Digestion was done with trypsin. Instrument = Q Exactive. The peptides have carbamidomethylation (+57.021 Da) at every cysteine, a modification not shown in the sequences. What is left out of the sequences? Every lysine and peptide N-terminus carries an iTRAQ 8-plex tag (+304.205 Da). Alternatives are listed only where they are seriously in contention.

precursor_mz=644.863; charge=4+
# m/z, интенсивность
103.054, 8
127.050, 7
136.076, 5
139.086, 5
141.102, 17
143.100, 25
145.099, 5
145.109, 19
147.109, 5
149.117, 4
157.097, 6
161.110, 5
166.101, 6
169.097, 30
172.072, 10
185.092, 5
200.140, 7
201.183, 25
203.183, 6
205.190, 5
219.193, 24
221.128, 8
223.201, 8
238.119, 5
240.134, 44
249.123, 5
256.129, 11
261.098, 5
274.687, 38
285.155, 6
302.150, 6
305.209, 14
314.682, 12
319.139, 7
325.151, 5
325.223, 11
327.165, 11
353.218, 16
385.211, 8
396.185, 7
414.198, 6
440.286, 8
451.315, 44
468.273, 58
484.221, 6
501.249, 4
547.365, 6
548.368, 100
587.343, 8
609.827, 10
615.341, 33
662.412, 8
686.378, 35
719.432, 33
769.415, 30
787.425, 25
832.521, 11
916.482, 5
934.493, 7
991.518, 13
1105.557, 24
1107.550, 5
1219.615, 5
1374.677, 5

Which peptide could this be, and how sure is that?
YFATFGNLSSPAAIIGNPK (0.99)

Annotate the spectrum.
y1 451.315 | y2 548.368 | y2 2+ 274.687 | y3 662.412 | y4 719.432 | y5 832.521 | b1 468.273 | b2 615.341 | b3 686.378 | b4 787.425 | b5 934.493 | b6 991.518 | b7 1105.557 | b4-H2O 769.415 | b5-H2O 916.482 | a2 587.343 | internal PA-CO 141.102 | internal SP-CO 157.097 | internal PA 169.097 | internal GN 172.072 | internal SP 185.092 | internal TF-CO 221.128 | internal SPA-H2O 238.119 | internal PAA 240.134 | internal TF 249.123 | internal SPA 256.129 | internal GNL 285.155 | internal FGN 319.139 | internal SPAA 327.165 | internal PAAI 353.218 | immonium Y 136.076 | cleaved tag 305.209

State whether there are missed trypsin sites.
No missed cleavages.